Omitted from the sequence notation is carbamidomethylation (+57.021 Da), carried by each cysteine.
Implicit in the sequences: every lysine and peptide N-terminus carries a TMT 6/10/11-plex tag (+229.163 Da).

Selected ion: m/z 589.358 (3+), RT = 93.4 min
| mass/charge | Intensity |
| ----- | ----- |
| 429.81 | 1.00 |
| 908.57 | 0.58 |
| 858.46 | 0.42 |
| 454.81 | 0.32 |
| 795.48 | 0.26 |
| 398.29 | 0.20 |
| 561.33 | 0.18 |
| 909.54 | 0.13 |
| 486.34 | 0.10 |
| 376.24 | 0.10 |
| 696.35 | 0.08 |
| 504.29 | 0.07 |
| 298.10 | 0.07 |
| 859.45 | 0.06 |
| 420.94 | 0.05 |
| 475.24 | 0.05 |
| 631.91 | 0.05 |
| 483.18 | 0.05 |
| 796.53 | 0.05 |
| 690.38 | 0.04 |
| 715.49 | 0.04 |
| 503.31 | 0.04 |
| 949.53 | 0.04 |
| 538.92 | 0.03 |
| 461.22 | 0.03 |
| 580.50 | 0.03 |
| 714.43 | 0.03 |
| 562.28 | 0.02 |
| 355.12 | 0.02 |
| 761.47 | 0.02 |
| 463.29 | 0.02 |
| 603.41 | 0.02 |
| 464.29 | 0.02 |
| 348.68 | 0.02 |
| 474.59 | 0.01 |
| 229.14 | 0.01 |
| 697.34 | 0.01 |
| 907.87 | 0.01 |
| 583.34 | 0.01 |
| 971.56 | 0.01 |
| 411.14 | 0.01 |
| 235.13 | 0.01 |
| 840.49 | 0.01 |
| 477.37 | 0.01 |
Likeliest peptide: ANAPLVIPAEGQK
Probability: 99%
Chemical formula: C74[13C]8H138N18[15N]2O22 | Matched intensity: 84% | Bond coverage: 9 of 12 | Protein: Unconventional myosin-VIIb (MYO7B, Q6PIF6) | Measured neutral mass: 1765.052 Da | Order not fixed by the main ion series: A1-P4
Ions assigned: y1 376.24, b6 2+ or b2-NH3 398.29, y6 2+ 429.81, b7 2+ 454.81, b8 2+ 503.31, y2 504.29, b9 2+ 538.92, y3 561.33, y3 iso1 562.28, b4 583.34, y4 690.38, b5 696.35, b5 iso1 697.34, y5 761.47, b6 795.48, b6 iso1 796.53, y6 858.46, y6 iso1 859.45, b7 908.57, b7 iso1 909.54, y7 971.56

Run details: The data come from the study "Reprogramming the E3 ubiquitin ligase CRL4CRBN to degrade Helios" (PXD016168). The biological source of the sample is Homo sapiens. Experimental condition: run type: fraction series; strain: Jurkat; material: cells; health: T-cell acute lymphoblastic leukemia cell line; time: 4 hours; tmt channels: vehicle (DMSO) x3, ALV1 1 µM, ALV2 1 µM; fraction: 5. Proteolytic enzyme: trypsin. Mass spectrometer: Orbitrap Fusion Lumos. Fragmentation method: CID. Fragment tolerance: 0.5 m/z.